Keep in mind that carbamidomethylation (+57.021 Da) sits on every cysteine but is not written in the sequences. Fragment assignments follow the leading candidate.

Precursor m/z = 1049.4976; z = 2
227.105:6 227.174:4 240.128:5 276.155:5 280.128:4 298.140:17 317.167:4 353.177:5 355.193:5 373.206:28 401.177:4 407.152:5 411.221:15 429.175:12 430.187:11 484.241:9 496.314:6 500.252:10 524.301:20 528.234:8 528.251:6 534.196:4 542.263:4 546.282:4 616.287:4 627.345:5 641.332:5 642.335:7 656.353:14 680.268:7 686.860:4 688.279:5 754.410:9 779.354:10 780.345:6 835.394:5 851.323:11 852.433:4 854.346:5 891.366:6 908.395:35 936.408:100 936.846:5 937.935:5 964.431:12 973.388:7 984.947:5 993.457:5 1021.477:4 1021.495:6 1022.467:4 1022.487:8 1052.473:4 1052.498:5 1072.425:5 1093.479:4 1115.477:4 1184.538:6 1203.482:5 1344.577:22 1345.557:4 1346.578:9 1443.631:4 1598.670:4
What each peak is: b2 227.174 | y2 276.155 | internal-PEA-H2O 280.128 | internal-PEA 298.140 | y3-H2O 355.193 | y3 373.206 | internal-ENY 407.152 | internal-LPEA 411.221 | internal-PEAM 429.175 | y4-H2O 484.241 | a5 496.314 | b5 524.301 | internal-PEAMVC 688.279 | b7 754.410 | y6 779.354 | y7-NH3 891.366 | y7 908.395 | y15^2 936.408 | y8 1021.477 | y9 1184.538 | y10 1344.577 | y11 1443.631
Candidate sequences:
1. ILPEAMVCYLENYEPEK	99%
Mods: only the fixed ones | Intensity explained: 57% | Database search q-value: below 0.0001 | Protein's organism: Homo sapiens | Neutral mass: 2096.981 Da | Termini: one end was not made by the enzyme | Residues whose order the peaks leave open: P3-A5, N12-E14, E16-K17

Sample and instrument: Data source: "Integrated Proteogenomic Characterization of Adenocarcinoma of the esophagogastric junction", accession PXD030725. The biological material was derived from Homo sapiens. Conditions of this sample: material: esophagogastric junction tissue. The peptides result from digestion with trypsin. Source instrument: autoflex.